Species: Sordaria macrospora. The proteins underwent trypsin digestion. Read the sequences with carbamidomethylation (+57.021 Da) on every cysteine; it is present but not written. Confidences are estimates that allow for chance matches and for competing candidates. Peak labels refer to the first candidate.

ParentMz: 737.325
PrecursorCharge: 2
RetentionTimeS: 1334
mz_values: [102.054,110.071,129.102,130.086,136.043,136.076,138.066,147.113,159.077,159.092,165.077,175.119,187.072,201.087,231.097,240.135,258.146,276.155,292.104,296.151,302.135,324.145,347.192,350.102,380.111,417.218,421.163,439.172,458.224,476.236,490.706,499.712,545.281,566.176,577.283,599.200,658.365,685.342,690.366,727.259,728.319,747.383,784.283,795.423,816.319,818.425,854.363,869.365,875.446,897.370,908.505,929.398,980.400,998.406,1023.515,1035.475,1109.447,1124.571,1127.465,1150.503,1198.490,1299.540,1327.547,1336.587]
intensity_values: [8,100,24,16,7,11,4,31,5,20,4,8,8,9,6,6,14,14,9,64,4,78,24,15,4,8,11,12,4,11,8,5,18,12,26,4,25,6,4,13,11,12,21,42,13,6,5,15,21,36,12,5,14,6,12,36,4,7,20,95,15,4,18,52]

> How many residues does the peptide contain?
The peptide has 13 residues.

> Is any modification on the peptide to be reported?
No, nothing to report.

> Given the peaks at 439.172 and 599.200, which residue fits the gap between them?
That is a gap of 160.028, so it matches cysteine (C) with carbamidomethylation (residue mass 160.031).

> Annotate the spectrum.
147.113 y1
276.155 y2
347.192 y3
476.236 y4
577.283 y5
690.366 y6
747.383 y7
818.425 y8
875.446 y9
1035.475 y10
1150.503 y11
1336.587 y12
324.145 b2
439.172 b3
599.200 b4
727.259 b6
784.283 b7
897.370 b8
998.406 b9
499.712 b9++
1127.465 b10
1198.490 b11
1327.547 b12
129.102 y1-H2O
130.086 y1-NH3
258.146 y2-H2O
458.224 y4-H2O
421.163 b3-H2O
980.400 b9-H2O
490.706 b9-H2O++
1109.447 b10-H2O
296.151 a2
1299.540 a12
728.319 precursor-H2O++
201.087 int. EA
231.097 int. TE
302.135 int. TEA
102.054 immonium E
110.071 immonium H
159.092 immonium W

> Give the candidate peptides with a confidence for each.
HWDCGAGITEAEK
Estimated probability: 0.99

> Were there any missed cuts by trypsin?
None present.

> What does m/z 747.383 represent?
m/z 747.383 = y7; the last 7 residues (GITEAEK), charge 1+.